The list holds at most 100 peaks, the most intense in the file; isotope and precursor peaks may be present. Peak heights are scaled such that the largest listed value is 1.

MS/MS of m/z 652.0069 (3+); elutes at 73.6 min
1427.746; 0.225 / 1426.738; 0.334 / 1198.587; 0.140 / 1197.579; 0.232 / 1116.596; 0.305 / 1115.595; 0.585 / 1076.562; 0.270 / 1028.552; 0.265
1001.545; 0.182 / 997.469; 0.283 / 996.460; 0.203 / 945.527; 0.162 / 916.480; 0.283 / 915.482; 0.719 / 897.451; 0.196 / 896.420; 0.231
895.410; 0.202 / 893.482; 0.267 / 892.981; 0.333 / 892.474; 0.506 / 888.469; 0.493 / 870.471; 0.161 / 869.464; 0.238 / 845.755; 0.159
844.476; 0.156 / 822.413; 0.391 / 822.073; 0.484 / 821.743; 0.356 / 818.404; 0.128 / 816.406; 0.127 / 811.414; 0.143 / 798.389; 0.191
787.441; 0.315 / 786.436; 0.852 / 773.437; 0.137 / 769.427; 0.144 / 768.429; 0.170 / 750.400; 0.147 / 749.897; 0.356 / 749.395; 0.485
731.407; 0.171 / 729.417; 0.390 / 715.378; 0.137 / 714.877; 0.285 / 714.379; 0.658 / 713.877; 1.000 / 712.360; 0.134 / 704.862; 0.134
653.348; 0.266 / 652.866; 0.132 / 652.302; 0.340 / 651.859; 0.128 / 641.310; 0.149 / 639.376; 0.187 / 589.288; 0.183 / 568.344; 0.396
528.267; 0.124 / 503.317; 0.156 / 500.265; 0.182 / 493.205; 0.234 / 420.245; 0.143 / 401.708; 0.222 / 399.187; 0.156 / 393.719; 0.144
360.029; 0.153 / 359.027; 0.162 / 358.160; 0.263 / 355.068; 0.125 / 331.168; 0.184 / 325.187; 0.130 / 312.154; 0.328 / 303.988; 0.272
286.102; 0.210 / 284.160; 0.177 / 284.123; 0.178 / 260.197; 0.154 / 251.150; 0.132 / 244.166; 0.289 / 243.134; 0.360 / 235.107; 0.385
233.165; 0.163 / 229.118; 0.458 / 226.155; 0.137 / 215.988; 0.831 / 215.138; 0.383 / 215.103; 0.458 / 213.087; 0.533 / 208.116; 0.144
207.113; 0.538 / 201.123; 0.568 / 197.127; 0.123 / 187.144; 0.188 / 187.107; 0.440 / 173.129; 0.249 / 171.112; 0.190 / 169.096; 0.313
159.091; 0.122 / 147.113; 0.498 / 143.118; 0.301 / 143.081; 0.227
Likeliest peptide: VDIEAPDVSLEGPEGK[+58.0055]LK, probability 75% / anything else, probability 25%
Interpreted peaks: 713.877: y13^2, 786.436: y7, 915.482: y8, 714.379: y13^2 M+1, 1115.595: y10, 147.113: y1, 749.395: y14^2, 215.103: b2, 187.107: a2, 729.417: y6, 215.138: y3-NH3^2, 749.897: y14^2 M+1, 1426.738: y13, 312.154: int(PDV), 787.441: y7 M+1, 1116.596: y10 M+1, 714.877: y13^2 M+2, 916.480: y8 M+1, 358.160: int(DIE), 1427.746: y13 M+1, 284.123: int(APD), 768.429: y7-H2O, 503.317: y4, 399.187: int(PDVS), 260.197: y2, 641.310: int(PDVSLE), 750.400: y14^2 M+2, 769.427: y7-H2O M+1, 393.719: y7^2, 715.378: y13^2 M+3, 528.267: b5

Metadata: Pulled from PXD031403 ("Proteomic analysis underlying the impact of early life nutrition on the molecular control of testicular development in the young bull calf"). The sample derives from Bos taurus. Sample details: material: testes parenchyma. Digest: trypsin. Run on Q Exactive, fragmented with HCD.